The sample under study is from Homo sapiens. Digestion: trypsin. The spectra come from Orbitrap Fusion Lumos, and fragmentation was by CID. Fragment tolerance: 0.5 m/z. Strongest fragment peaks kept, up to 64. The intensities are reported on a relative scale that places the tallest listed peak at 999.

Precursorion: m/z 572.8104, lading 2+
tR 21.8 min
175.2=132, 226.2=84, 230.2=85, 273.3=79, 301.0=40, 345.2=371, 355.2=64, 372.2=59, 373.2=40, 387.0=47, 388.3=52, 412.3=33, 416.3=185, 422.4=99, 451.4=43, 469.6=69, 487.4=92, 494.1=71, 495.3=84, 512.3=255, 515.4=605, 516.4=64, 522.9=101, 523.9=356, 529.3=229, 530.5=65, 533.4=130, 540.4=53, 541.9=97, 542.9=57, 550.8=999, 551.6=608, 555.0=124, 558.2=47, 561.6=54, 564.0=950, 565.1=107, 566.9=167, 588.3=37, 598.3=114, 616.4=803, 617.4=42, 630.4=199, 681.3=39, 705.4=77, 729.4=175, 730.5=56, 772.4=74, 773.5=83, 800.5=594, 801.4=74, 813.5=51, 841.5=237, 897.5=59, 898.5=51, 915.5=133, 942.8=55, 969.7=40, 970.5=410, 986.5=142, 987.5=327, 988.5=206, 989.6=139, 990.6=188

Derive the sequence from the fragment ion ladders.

Taking the precursor at m/z 572.8104 with its charge of 2+, we get a neutral mass of 1143.606 Da.

y ladder (C-terminus first), start = water + proton (19.018):
y1 175.2: +156.2 = R
y? 529.3: +354.1 = unidentified residues
y? 630.4: +101.1 = T
y? 729.4: +99.0 = V
y? 800.5: +71.1 = A
Last y -> MH+ (whole peptide): 344.1 = D with the terminal +229.16

b-ion series, N-terminus onward, starting at 1.007 (a proton):
b1 345.2: +344.2 = D with the terminal +229.16
b2 416.3: +71.1 = A
b3 515.4: +99.1 = V
b4 616.4: +101.0 = T
b6 841.5: +225.1 = a mass that would fit P + Q
b7 970.5: +129.0 = E
Difference between MH+ less water and the last b ion: 156.1 = R

Combined: (+229.16)-DAVT[225.1 Da]ER. These steps give only the mass of each gap.

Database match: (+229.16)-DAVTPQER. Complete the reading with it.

Gap 225.1 -> PQ (225.111)
Total: 1143.609 Da calculated, 1143.606 Da from the precursor.

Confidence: very strong
Labelled peaks: 564.0 [prec-H2O^2]; 616.4 [b4]; 515.4 [b3]; 800.5 [y7]; 970.5 [b7]; 345.2 [b1]; 512.3 [y4-NH3]; 841.5 [b6]; 529.3 [y4]; 630.4 [y5]; 416.3 [b2]; 729.4 [y6]; 175.2 [y1]; 598.3 [b4-H2O]; 487.4 [a3]; 801.4 [y7 M+1]; 530.5 [y4 M+1]; 516.4 [b3 M+1]; 730.5 [y6 M+1]; 388.3 [a2]; 813.5 [a6]; 617.4 [b4 M+1]